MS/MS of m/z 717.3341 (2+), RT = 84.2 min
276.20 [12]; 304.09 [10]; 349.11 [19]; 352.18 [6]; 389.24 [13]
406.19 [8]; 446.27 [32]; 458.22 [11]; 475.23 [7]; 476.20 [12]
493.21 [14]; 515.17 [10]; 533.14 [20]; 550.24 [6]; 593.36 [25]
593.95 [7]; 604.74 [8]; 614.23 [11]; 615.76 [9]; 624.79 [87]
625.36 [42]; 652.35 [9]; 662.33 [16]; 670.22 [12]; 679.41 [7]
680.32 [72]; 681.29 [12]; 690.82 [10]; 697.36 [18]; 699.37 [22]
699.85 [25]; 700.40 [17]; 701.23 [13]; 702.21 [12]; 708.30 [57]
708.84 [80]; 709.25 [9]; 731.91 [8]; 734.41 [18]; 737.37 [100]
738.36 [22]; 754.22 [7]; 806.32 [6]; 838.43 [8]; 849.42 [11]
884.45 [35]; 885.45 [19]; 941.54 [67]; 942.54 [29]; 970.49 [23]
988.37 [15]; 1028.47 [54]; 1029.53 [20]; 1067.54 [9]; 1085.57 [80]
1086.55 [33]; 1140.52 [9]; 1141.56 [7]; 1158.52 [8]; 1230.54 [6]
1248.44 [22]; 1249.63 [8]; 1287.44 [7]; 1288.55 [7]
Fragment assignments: 276.20 (y2+); 349.11 (b3+); 389.24 (y3+); 406.19 (b4+); 446.27 (y4+); 475.23 (b5-H2O+); 476.20 (b5-NH3+); 493.21 (b5+); 533.14 (b6-NH3+); 550.24 (b6+); 593.36 (y5+); 624.79 (y12++); 662.33 (y6-H2O+); 679.41 (b7-H2O+); 680.32 (y6+); 681.29 (y6+ 13C); 697.36 (b7+); 708.30 (precursor-H2O++); 737.37 (y7+); 738.36 (y7+ 13C); 754.22 (b8+); 884.45 (y8+); 885.45 (y8+ 13C); 941.54 (y9+); 942.54 (y9+ 13C); 970.49 (b10-H2O+); 988.37 (b10+); 1028.47 (y10+); 1029.53 (y10+ 13C); 1067.54 (y11-H2O+); 1085.57 (y11+); 1086.55 (y11+ 13C); 1140.52 (b12-H2O+); 1158.52 (b12+); 1230.54 (y12-H2O+); 1287.44 (b13+)
Match: ANYGSGFGSFGLEK (prob. 0.99)
Share of listed intensity explained: 70%; Backbone bonds with an ion: 12 of 13; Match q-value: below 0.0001; Protein: very-long-chain (3R)-3-hydroxyacyl-CoA dehydratase (AB1Y20_007234, A0AB34IUV9); Residues: 569-582; Taxon: Prymnesium parvum

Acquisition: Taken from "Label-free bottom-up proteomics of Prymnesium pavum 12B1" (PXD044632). Organism: Prymnesium parvum. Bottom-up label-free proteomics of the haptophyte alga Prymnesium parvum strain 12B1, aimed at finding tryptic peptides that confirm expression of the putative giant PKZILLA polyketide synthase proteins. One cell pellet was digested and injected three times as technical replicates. The digest was prepared with trypsin. MS instrument: Orbitrap Fusion | fragmentation: CID. The fragment scans are low resolution (about ±0.5 m/z).